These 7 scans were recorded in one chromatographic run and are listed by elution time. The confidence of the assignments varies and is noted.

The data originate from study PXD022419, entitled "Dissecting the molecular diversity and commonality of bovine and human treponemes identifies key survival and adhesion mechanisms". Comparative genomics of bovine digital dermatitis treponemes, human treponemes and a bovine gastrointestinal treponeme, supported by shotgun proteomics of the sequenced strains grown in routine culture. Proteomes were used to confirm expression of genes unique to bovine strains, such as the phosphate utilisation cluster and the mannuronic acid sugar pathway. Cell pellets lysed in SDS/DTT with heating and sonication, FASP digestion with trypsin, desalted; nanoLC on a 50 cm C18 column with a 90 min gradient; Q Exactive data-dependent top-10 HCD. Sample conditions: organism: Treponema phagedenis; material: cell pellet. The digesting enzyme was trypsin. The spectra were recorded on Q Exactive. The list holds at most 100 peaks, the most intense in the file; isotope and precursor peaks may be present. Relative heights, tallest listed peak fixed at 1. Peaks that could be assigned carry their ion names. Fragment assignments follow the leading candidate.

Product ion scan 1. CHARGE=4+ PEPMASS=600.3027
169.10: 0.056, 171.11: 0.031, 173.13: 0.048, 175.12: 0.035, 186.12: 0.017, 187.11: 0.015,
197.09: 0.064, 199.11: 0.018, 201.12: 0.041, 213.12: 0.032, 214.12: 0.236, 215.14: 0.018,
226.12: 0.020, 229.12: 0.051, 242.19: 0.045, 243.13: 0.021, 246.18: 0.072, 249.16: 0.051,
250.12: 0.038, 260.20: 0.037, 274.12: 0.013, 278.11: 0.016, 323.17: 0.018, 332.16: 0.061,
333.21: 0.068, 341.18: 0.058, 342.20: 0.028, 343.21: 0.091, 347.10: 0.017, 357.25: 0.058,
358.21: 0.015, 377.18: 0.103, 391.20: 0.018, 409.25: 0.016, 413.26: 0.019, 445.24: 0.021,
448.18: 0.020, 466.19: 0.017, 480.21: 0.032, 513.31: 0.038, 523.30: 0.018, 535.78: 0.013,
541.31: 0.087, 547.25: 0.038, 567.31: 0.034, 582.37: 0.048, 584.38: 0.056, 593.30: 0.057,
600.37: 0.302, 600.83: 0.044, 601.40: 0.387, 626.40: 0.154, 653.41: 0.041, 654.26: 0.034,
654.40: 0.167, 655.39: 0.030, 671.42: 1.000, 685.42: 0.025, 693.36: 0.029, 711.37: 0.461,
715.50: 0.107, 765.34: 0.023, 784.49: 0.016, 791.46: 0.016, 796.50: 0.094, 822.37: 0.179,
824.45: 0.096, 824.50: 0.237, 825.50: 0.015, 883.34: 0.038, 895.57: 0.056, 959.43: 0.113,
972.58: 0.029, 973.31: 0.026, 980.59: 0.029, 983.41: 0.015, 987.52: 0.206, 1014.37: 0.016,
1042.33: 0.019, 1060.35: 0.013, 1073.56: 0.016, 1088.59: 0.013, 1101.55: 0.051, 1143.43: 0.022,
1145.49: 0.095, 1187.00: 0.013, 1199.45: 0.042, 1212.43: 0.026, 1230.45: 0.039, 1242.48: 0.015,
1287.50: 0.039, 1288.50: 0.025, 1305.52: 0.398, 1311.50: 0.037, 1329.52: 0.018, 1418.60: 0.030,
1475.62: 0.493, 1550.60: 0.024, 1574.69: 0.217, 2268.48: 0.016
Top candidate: no reliable match

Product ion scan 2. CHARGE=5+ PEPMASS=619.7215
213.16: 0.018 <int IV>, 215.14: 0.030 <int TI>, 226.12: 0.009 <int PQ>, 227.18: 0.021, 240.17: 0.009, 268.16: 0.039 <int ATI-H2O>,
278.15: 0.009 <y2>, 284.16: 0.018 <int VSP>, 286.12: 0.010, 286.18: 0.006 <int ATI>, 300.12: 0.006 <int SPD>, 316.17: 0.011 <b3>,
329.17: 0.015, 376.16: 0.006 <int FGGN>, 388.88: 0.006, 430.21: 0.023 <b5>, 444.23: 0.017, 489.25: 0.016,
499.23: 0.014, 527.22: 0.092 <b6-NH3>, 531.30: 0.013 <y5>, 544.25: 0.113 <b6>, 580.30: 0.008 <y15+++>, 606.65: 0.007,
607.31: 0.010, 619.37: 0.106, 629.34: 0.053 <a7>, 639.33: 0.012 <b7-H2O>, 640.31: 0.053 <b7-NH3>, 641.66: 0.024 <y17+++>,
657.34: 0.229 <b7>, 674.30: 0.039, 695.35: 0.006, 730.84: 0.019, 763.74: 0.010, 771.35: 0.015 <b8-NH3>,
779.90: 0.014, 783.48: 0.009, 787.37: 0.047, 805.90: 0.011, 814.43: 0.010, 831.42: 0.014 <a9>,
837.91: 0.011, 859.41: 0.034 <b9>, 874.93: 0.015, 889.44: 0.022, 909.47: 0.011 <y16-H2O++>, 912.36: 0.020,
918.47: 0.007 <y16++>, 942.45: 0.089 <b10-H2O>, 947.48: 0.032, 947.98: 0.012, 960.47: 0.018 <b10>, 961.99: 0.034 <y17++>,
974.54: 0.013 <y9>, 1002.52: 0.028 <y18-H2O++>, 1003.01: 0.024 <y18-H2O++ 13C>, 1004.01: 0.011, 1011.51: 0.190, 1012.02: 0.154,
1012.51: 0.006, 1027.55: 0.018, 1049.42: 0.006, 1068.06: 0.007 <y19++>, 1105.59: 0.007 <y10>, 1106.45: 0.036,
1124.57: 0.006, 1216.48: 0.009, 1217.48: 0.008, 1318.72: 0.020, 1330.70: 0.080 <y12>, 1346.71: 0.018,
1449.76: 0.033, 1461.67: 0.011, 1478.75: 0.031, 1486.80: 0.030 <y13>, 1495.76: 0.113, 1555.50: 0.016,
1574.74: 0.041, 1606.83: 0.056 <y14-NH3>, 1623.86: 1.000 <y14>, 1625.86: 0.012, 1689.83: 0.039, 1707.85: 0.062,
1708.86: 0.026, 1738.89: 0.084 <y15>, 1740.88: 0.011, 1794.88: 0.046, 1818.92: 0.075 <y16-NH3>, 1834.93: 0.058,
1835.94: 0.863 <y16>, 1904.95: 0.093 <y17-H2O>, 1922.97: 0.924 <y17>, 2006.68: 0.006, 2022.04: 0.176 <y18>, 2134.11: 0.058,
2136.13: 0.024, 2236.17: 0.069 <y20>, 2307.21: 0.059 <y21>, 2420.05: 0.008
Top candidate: PAFGGNLMATIVSPDHRPQMSTVRPGVMK
Chance of being right: 99%

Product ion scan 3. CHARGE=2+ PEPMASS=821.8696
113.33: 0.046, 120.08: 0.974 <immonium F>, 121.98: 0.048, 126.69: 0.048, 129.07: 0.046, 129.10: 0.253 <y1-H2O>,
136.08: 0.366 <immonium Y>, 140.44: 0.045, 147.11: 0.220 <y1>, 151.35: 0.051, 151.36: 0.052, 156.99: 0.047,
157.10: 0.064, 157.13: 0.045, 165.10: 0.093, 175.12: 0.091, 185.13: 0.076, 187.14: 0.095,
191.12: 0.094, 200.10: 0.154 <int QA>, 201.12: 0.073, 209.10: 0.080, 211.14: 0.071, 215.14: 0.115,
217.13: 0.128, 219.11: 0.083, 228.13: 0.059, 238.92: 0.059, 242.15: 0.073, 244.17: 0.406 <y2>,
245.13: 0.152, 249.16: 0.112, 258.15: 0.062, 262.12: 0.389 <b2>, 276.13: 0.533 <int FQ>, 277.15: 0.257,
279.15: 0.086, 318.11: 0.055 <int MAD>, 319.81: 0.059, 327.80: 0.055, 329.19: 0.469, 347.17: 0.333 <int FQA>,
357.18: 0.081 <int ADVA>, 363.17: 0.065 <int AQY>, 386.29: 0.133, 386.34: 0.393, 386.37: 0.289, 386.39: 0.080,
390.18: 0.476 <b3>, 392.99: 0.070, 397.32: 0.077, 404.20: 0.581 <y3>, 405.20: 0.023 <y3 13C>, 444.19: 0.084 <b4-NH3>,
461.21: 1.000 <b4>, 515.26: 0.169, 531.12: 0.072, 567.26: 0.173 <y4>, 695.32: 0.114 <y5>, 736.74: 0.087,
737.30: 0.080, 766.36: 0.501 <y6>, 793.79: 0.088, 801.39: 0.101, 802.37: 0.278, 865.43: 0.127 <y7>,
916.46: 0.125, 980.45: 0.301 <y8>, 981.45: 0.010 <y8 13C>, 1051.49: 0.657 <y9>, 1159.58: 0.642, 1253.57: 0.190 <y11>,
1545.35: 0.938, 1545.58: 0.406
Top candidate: (carb)-AFQAMADVAQYC(cam)PK
Chance of being right: 85%

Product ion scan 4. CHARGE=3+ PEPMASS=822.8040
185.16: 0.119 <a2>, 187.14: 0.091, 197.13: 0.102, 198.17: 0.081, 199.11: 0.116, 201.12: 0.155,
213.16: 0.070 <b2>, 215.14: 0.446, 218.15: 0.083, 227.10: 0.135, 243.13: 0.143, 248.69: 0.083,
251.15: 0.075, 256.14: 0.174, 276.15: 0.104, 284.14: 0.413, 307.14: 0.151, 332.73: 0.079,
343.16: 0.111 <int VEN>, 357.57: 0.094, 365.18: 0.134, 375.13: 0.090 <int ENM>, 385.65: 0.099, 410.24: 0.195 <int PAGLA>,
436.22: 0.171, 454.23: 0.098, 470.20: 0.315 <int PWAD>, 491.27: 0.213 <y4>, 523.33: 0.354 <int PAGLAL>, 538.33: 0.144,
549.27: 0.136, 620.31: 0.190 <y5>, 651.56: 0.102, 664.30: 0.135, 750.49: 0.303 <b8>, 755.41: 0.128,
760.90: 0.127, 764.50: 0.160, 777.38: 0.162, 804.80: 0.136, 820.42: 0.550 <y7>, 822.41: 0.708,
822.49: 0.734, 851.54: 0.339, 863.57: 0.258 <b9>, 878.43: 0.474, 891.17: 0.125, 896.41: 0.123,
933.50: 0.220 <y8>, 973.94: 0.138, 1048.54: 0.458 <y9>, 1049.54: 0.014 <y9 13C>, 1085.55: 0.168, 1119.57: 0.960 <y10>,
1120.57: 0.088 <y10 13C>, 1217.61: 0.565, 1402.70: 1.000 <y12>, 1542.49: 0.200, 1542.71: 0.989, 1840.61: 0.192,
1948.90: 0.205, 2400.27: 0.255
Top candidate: IVKPAGLALISPWADLTVENMVK isolated at M+1
Chance of being right: 90%

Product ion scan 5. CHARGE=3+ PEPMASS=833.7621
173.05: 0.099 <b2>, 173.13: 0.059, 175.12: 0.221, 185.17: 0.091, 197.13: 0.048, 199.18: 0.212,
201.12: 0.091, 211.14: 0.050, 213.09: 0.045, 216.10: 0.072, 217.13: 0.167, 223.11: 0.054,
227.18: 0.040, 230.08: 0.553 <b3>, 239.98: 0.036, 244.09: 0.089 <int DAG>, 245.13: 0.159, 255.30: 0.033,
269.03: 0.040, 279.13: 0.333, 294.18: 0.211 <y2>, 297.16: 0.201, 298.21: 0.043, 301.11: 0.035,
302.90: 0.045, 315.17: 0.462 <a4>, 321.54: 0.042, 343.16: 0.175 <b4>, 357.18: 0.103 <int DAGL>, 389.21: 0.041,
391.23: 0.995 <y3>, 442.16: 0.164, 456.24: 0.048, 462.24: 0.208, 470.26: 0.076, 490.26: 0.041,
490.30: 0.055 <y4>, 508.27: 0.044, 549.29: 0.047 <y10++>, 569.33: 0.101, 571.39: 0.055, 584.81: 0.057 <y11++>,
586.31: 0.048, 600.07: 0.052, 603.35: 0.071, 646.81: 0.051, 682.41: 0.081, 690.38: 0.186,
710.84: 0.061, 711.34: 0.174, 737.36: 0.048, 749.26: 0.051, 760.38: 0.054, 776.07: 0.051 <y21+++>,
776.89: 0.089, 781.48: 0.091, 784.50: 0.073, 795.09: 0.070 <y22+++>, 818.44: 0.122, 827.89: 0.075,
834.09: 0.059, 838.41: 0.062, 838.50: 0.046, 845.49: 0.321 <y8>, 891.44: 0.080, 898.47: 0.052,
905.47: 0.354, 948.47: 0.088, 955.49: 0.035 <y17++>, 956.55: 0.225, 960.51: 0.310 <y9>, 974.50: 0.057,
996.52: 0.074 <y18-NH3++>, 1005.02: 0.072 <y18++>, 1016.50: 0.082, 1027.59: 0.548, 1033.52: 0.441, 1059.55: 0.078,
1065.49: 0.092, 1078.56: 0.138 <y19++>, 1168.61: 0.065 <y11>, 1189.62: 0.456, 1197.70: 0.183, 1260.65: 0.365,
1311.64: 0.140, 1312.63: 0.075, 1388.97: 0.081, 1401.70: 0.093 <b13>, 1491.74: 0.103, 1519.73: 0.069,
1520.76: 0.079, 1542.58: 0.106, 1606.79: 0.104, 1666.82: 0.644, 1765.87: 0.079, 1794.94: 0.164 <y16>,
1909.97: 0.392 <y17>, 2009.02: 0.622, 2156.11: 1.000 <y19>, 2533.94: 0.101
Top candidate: N(deam)GGIFVDIIRDEAHDAGLNVPFK isolated at M+1
Chance of being right: 90%

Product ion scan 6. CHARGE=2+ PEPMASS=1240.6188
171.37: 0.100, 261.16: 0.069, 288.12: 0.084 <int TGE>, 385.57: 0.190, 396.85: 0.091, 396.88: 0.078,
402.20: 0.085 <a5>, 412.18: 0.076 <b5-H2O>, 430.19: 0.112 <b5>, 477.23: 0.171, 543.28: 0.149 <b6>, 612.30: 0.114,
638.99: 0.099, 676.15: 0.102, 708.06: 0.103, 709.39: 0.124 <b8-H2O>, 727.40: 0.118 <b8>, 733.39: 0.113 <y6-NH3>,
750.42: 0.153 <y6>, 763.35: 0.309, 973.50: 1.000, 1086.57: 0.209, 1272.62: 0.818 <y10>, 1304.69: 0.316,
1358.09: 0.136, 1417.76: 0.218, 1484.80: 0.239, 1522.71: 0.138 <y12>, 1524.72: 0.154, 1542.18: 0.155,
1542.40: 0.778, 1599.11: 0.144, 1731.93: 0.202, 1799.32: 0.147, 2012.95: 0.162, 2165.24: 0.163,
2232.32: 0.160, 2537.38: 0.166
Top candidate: AATGEILAMVSYPYFDQNIFTK isolated at M+1
Chance of being right: 90%

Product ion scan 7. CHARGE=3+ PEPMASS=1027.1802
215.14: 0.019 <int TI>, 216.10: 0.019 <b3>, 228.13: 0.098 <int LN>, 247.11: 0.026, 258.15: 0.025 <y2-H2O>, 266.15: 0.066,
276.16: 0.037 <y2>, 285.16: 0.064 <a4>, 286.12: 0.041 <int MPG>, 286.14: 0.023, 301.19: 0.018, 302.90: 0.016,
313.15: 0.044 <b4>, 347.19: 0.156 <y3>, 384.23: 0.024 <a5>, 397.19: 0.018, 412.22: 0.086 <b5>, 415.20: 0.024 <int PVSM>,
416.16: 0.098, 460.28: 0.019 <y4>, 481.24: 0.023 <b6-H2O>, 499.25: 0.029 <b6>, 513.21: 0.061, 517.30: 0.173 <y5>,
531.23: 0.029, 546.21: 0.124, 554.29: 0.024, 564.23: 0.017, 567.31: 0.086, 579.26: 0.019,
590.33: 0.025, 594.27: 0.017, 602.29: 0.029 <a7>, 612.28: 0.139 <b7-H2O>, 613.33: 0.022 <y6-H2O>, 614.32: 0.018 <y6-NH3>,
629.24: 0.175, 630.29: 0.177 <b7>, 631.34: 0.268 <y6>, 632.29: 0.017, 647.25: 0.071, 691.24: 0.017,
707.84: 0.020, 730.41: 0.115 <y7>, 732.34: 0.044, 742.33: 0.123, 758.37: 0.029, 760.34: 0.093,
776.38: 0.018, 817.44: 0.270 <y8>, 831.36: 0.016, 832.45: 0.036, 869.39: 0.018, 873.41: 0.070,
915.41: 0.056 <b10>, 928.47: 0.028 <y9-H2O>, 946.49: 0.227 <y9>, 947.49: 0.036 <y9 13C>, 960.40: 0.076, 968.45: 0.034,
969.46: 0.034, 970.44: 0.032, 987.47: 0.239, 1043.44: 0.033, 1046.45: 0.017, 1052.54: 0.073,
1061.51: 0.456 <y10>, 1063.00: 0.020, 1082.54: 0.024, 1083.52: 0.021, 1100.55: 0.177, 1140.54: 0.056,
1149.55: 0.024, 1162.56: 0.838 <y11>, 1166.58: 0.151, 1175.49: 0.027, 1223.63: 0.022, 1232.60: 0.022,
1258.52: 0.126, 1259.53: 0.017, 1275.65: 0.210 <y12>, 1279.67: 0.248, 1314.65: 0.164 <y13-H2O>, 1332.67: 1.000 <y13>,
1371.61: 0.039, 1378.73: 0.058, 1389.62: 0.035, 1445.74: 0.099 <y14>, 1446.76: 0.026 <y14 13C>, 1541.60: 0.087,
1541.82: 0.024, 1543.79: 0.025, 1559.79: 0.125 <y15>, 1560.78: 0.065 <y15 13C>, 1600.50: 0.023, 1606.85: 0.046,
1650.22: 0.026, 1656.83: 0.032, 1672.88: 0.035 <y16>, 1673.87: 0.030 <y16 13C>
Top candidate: SGAPVSMPGMM(ox)ETILNLGLTDESVNGLAEK isolated at M+2
Chance of being right: 85%